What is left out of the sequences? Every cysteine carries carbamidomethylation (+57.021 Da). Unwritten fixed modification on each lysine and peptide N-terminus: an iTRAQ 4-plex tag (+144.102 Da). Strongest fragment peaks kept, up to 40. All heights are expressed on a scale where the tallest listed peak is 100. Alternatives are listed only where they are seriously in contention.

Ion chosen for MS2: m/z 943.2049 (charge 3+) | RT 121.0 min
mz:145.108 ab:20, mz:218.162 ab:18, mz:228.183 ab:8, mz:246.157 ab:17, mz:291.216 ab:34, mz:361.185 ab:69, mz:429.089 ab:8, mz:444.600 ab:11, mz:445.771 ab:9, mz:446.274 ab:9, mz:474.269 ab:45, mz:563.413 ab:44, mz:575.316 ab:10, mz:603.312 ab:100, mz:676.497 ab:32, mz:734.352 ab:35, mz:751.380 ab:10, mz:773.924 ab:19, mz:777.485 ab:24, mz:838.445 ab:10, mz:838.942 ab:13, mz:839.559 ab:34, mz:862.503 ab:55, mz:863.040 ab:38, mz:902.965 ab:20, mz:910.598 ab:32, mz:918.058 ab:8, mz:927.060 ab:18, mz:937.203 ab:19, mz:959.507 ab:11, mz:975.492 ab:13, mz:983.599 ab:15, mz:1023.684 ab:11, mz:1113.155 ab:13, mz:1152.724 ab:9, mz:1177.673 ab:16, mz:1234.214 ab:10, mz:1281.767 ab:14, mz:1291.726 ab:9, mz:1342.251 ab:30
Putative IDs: {"TDLEMQIEGLKEELAYLKK": 0.99}
Formula: C116[13C]12H215N27[15N]4O37S
Precursor error: +1.0 ppm
Matched intensity: 82%
Bond coverage: 16 of 18
Protein's organism: Homo sapiens
Measured neutral mass: 2826.593 Da
Fragment assignments: [(145.108, "tag ion"), (218.162, "a_1"), (246.157, "b_1"), (291.216, "y_1"), (361.185, "b_2"), (446.274, "a_3"), (474.269, "b_3"), (563.413, "y_2"), (575.316, "a_4"), (603.312, "b_4"), (676.497, "y_3"), (734.352, "b_5"), (773.924, "b_11²⁺"), (777.485, "y_9²⁺"), (838.445, "b_12²⁺"), (838.942, "b_12²⁺+i"), (839.559, "y_4"), (902.965, "b_13²⁺"), (910.598, "y_5"), (918.058, "y_12-H2O²⁺"), (927.060, "y_12²⁺"), (937.203, "p-H2O³⁺"), (959.507, "b_14²⁺"), (975.492, "b_7"), (983.599, "y_13²⁺"), (1023.684, "y_6"), (1113.155, "y_15²⁺"), (1152.724, "y_7"), (1177.673, "y_16²⁺"), (1234.214, "y_17²⁺"), (1281.767, "y_8"), (1291.726, "y_18²⁺")]

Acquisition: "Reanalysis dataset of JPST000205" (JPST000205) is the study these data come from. The analysed material came from Homo sapiens. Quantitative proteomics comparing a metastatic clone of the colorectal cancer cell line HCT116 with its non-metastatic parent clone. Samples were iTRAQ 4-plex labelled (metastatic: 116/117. Sample details: strain: HCT116; material: cells; health: colorectal cancer; itraq mix: metastatic clone (116, 117) vs non-metastatic parent clone (114, 115). Enzyme: trypsin. Instrument of acquisition: LTQ Orbitrap Velos.